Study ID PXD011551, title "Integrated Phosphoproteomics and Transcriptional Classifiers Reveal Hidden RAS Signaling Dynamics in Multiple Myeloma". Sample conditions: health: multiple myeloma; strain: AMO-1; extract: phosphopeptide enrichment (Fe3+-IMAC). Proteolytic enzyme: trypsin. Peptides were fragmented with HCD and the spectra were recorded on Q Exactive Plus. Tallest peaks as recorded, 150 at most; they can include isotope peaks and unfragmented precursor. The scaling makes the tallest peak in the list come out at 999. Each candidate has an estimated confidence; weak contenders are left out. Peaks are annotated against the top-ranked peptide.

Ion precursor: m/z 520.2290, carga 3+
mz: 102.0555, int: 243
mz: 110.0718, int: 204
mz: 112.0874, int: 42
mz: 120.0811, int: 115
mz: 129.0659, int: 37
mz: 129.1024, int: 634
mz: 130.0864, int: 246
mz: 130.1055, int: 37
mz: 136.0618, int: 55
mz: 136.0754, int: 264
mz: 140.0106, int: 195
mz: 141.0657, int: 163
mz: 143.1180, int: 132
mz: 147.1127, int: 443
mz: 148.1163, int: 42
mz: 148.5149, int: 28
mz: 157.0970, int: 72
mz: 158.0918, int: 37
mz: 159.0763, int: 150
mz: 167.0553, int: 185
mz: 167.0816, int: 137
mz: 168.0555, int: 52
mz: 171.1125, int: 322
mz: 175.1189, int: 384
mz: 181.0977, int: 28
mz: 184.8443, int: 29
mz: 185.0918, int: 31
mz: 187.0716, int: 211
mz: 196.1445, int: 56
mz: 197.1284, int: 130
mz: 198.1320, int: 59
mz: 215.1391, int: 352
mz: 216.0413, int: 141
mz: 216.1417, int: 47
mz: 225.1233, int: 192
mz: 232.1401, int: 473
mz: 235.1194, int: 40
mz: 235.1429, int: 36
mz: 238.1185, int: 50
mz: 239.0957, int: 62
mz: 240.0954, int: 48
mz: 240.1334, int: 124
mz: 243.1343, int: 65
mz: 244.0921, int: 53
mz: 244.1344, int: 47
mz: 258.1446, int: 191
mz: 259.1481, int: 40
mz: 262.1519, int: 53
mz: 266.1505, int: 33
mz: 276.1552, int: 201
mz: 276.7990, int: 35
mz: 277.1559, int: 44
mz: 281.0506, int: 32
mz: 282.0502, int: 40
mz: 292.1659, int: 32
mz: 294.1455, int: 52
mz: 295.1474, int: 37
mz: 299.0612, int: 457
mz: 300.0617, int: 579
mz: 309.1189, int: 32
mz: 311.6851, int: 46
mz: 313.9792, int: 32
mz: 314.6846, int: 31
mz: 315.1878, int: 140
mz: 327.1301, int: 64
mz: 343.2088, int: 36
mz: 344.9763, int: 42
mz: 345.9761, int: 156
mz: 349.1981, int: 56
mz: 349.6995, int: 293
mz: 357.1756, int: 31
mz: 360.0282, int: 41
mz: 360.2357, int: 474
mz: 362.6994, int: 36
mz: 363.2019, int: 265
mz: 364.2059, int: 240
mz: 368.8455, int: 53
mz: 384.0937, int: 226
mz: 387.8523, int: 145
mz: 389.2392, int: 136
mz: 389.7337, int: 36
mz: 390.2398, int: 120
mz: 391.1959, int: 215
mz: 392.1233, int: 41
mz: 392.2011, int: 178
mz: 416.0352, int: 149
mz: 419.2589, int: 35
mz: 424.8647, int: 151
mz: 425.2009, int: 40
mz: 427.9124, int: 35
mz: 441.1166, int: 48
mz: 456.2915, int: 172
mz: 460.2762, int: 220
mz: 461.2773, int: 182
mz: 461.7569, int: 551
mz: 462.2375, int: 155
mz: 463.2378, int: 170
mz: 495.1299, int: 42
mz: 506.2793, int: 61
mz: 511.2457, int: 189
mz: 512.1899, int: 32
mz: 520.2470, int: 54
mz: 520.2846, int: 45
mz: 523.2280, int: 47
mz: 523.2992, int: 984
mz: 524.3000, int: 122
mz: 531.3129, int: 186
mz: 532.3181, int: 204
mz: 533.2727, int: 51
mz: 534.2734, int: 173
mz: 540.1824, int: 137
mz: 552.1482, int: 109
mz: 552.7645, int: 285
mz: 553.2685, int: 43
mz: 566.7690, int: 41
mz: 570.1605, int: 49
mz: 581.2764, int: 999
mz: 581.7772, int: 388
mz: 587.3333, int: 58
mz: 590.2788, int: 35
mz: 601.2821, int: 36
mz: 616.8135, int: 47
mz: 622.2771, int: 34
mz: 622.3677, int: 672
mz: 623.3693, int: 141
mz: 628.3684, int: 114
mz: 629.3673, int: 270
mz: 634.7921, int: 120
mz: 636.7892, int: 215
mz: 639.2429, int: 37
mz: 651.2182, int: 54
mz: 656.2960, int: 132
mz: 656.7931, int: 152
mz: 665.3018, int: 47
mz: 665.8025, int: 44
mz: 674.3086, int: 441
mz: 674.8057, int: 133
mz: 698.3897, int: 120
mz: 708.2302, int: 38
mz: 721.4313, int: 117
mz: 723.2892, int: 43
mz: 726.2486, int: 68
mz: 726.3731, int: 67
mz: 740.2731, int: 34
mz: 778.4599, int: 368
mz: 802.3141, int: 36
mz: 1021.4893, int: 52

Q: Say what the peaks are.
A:
175.12,y(1)+
232.14,y(2)+
360.24,y(3)+
523.30,y(4)+
262.15,y(4)++
622.37,y(5)+
311.69,y(5)++
721.43,y(6)+
778.46,y(7)+
389.73,y(7)++
1021.49,y(8)+
511.25,y(8)++
723.29,y(12)++
171.11,b(2)+
357.18,b(4)+
158.09,y(1)-NH3+
343.21,y(3)-NH3+
506.28,y(4)-NH3+
552.76,y(9)-H3PO4++
581.28,y(10)-H3PO4++
674.31,y(12)-H3PO4++
740.27,b(7)-H3PO4+
143.12,a(2)+
244.09,internal GEG
102.06,Imm-E
112.09,Imm-R-NH3
136.08,Imm-Y
216.04,Imm-Y(ph)
524.30,y(4)+ isotope
553.27,y(9)-H3PO4++ isotope
581.78,y(10)-H3PO4++ isotope
623.37,y(5)+ isotope
674.81,y(12)-H3PO4++ isotope

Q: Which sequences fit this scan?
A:
* IGEGT(+79.97)Y(+79.97)GVVYKGR, secure, 99%

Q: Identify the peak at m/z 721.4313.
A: The signal at m/z 721.4313 is annotated y(6)+: the last 6 residues (VVYKGR), charge 1+.

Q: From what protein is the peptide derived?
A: Cyclin-dependent kinase 1 (CDK1, P06493), residues 10 to 22.